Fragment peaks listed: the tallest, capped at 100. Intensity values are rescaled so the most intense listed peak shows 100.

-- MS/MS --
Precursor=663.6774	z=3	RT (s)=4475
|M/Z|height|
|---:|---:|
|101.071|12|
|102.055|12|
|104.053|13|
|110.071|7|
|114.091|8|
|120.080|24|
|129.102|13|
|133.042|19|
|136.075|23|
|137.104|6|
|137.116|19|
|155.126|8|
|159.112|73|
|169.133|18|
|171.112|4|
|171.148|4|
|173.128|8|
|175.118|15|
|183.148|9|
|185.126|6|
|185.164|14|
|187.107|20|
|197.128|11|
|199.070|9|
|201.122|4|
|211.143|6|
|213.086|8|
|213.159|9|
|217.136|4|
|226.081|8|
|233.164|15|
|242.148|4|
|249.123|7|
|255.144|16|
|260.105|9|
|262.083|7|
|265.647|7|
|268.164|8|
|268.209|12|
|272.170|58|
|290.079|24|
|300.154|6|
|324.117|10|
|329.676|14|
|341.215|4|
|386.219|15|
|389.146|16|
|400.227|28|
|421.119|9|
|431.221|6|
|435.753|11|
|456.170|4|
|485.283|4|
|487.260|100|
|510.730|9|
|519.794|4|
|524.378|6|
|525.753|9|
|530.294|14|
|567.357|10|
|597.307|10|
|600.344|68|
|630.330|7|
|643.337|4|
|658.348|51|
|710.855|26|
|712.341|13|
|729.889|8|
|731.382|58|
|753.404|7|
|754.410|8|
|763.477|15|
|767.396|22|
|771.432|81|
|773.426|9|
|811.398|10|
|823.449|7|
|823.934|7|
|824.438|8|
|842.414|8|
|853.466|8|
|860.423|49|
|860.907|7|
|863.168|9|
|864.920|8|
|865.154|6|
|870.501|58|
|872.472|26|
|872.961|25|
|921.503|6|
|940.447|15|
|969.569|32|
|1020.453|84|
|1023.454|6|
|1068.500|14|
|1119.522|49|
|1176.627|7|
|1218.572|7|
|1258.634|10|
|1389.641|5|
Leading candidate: KSNTVQIVVC[+57.0215]EMLSQPR
Confidence: confident, 99%
Theoretical neutral mass: 1988.0183 Da; Error: -4.0 ppm; Backbone bonds with an ion: 13 of 16; Protein match: Platelet endothelial cell adhesion molecule (PECAM1, P16284); Protein positions: 396-412; Protein's organism: Homo sapiens; Residues the ladder does not order: K1-T4
What each peak is:
487.260  y4
1020.453  y8
771.432  b7
600.344  y5
870.501  b8
272.170  y2
731.382  y6
658.348  b6
1119.522  y9
860.423  y7
969.569  b9
400.227  y3
290.079  internal-C[+57.0215]E
133.042  C(cam) immonium
389.146  internal-VC[+57.0215]E
255.144  y2-NH3
175.118  y1
386.219  b7++
185.164  internal-IV-CO
329.676  b6++
530.294  b5
104.053  M immonium
101.071  Q immonium
102.055  E immonium
435.753  b8++
1258.634  b11
260.105  internal-VC[+57.0215]
510.730  y8++
213.159  internal-IV
421.119  internal-C[+57.0215]EM
842.414  y7-H2O
853.466  b8-NH3
754.410  b7-NH3
173.128  internal-TV-CO
262.083  internal-C[+57.0215]E-CO
265.647  b5++
431.221  b4
201.122  internal-TV
341.215  internal-VQI
242.148  internal-QI
485.283  b9++

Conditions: The biological material was derived from Homo sapiens. Sample details: extract: whole proteome; method: triplex SILAC (light/medium/heavy), basic reversed-phase fractionation, Q Exactive; silac mix: light lenalidomide 1 uM, medium lenalidomide 10 uM, heavy DMSO; fraction: 20. The proteins were cleaved with trypsin. Ion dissociation was performed by HCD.